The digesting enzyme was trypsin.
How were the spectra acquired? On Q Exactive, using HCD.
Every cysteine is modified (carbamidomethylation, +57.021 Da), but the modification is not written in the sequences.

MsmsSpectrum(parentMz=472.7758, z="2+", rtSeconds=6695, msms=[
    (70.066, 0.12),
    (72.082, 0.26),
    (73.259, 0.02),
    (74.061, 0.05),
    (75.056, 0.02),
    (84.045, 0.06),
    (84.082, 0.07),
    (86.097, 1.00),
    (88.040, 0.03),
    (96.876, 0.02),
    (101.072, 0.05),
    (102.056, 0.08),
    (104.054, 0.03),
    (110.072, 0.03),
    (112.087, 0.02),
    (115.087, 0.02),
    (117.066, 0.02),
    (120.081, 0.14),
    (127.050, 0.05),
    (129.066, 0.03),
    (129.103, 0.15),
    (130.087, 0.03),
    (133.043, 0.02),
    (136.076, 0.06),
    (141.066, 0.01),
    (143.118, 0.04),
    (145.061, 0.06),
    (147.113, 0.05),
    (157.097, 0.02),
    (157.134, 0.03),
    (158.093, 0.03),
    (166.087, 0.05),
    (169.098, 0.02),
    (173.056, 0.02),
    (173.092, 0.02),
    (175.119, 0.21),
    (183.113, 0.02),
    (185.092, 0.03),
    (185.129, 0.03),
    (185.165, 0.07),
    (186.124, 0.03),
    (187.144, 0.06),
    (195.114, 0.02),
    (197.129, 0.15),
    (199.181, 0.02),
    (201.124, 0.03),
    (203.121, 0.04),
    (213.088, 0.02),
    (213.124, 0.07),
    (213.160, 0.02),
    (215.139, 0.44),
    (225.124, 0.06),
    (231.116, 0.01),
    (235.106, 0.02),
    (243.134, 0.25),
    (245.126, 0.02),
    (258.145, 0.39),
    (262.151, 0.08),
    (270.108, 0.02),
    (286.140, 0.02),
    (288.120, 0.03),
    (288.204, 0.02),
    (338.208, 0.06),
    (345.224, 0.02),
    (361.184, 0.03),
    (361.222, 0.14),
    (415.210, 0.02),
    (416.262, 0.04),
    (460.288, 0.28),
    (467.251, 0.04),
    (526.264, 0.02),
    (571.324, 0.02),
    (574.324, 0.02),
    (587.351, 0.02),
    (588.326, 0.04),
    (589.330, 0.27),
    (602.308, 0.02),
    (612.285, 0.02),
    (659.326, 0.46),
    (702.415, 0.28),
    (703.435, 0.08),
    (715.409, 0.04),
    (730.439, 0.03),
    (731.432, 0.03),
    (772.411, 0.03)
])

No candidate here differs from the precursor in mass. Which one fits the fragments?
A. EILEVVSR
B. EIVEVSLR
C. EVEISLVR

Select A (EILEVVSR).

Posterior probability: 0.99
Fragment matches: immonium L/I = 86.097, a2+ = 215.139, y4+ = 460.288, y6+ = 702.415, y5+ = 589.330, immonium V = 72.082, b2+ = 243.134, y1+ = 175.119, y3+ = 361.222, y2+ = 262.151, a1+ = 102.056, b3-H2O+ = 338.208, immonium E-H2O = 84.045, b2-H2O+ = 225.124, b4-H2O+ = 467.251, y1-NH3+ = 158.093, y5-H2O+ = 571.324, immonium R-NH3 = 112.087, y2-NH3+ = 245.126